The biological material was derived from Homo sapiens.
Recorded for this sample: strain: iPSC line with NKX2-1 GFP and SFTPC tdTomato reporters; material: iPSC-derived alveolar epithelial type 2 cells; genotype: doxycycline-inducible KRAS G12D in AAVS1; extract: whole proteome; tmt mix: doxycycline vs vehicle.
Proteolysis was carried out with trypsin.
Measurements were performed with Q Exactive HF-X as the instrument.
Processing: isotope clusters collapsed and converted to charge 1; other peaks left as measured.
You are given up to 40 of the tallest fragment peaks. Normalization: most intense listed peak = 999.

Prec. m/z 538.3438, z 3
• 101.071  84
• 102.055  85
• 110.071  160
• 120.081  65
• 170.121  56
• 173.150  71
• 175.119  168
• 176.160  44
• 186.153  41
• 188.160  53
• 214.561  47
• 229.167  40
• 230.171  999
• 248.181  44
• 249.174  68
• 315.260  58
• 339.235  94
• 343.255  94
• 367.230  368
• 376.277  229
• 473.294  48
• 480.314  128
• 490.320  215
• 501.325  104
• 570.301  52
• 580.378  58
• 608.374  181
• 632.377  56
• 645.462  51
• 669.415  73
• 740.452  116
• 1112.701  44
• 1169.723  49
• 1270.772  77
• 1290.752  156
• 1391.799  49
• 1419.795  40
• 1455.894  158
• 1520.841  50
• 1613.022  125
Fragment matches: [(175.119, "y1"), (645.462, "y3"), (1112.701, "y8"), (1169.723, "y9"), (1270.772, "y10"), (343.255, "b1"), (501.325, "b3"), (669.415, "b5"), (740.452, "b6"), (315.260, "a1"), (1613.022, "precursor"), (102.055, "immonium E"), (230.171, "tag ion")]
Best hit: [TMT6plex]-LTGPAAVELK[TMT6plex]R
Assignment confidence: 99%
Other contenders: none in contention
Monoisotopic mass: 1612.0078 Da
Precursor mass error: +1.1 ppm
Intensity explained: 43%
Bonds covered: 7 of 10
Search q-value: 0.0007
Measured neutral mass: 1612.010 Da
Stretches of unproven order: P4-A5, V7-E8, L9-K10